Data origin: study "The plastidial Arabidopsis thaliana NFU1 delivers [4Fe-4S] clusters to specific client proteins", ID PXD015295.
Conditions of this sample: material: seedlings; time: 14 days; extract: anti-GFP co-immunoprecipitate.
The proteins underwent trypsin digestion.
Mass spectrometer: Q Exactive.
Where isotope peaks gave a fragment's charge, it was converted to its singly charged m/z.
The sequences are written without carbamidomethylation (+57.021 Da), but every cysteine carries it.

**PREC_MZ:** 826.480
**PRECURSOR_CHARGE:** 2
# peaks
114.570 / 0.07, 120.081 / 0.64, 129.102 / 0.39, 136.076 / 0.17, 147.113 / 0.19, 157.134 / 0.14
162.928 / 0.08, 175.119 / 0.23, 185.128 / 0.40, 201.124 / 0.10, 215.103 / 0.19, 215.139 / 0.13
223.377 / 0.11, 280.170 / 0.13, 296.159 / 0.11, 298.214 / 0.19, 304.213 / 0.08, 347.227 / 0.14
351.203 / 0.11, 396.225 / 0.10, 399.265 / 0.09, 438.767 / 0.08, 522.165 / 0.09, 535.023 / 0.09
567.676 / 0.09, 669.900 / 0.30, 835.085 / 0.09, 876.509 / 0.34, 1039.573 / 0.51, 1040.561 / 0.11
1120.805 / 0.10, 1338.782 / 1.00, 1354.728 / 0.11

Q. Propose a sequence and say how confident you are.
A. LALTTLYSLESIISK 0.99

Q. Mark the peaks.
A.
y9: 1039.573
b2: 185.128
y1-H2O: 129.102
y8: 876.509
b3: 298.214
y1: 147.113
immonium Y: 136.076
a2: 157.134
y3: 347.227
y12: 1354.728
b4: 399.265

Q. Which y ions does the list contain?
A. y1, y3, y8, y9 and y12.